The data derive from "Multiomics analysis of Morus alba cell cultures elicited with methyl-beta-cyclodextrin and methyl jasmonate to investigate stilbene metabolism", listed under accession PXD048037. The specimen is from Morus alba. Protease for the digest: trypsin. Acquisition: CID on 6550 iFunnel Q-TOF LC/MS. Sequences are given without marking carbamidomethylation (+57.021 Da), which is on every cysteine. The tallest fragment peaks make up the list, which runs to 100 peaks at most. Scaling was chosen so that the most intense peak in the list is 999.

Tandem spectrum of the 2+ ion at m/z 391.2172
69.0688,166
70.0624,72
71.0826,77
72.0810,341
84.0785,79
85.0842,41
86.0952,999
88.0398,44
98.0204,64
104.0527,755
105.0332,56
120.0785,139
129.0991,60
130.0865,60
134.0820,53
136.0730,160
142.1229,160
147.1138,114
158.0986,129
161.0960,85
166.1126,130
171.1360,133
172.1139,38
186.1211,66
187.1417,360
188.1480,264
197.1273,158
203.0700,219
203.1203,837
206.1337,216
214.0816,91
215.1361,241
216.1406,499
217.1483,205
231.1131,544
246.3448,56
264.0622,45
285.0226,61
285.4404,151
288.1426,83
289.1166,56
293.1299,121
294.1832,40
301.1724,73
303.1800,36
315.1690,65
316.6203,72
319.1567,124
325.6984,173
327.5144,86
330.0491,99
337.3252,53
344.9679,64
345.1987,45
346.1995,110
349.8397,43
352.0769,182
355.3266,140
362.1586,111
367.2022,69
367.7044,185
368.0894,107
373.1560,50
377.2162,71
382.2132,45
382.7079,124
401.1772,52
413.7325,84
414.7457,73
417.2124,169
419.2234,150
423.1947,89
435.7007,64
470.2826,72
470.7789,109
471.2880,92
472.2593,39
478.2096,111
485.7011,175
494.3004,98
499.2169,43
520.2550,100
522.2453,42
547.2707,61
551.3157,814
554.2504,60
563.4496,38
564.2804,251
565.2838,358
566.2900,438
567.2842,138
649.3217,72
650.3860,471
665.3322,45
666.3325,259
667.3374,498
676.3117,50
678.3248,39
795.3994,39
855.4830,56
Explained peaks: 147.1138 = y1, 494.3004 = y4, 551.3157 = y5, 650.3860 = y6, 325.6984 = y6^2, 231.1131 = b2, 288.1426 = b3, 522.2453 = b5, 130.0865 = y1-NH3, 203.1203 = a2, 382.2132 = precursor-H2O^2, 382.7079 = precursor-NH3^2, 72.0810 = imm V, 86.0952 = imm L/I, 104.0527 = imm M, 136.0730 = imm Y
Possible peptides:
* MVGYALK (confidence 95%)
Monoisotopic mass: 780.4204 Da
Mass error: -0.7 ppm
Share of listed intensity explained: 36%
Cleavages seen: 5 of 6
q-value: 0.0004
Source protein: Pyruvate dehydrogenase E1 component subunit beta (L484_017496, W9QLC8)
Protein positions: 251-257
Neutral mass: 780.420 Da
Order not fixed by the main ion series: Y4-A5